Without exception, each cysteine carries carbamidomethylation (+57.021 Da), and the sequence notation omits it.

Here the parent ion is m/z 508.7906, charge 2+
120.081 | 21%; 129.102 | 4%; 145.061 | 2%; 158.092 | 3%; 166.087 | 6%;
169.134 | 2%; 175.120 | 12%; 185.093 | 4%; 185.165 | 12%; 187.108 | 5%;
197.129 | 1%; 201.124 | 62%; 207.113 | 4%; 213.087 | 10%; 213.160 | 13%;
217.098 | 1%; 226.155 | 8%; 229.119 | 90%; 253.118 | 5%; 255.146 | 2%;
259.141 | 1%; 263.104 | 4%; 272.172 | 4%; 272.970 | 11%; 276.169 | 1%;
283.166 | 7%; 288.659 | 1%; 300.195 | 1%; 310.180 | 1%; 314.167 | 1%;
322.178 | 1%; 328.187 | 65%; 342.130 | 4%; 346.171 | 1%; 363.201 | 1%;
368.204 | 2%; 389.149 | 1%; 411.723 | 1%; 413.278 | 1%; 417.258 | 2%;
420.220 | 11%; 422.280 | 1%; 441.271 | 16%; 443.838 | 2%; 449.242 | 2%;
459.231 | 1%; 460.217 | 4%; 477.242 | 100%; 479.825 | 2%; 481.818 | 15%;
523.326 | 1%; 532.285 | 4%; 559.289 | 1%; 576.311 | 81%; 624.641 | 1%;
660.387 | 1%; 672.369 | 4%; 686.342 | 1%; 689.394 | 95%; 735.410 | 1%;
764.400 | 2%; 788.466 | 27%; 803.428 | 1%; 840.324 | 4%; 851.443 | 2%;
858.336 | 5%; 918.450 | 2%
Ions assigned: y(1) = 175.120, y(2) = 276.169, y(3) = 363.201, y(4) = 420.220, y(5) = 477.242, y(6) = 576.311, y(6)^2 = 288.659, y(7) = 689.394, y(8) = 788.466, b(2) = 229.119, b(3) = 328.187, b(4) = 441.271, y(1)-NH3 = 158.092, y(2)-NH3 = 259.141, y(3)-NH3 = 346.171, y(5)-H2O = 459.231, y(5)-NH3 = 460.217, y(6)-NH3 = 559.289, y(7)-NH3 = 672.369, b(3)-H2O = 310.180, a(2) = 201.124, a(3) = 300.195, a(4) = 413.278, GS internal = 145.061, LV-CO internal = 185.165, LV internal = 213.160
Candidate peptides: {"DLVLVGGSTR": "about even", "DIVLVGGSTR": "about even"}
Leucine and isoleucine cannot be told apart here.

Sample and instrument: The specimen is from Homo sapiens. Acquired with HCD fragmentation.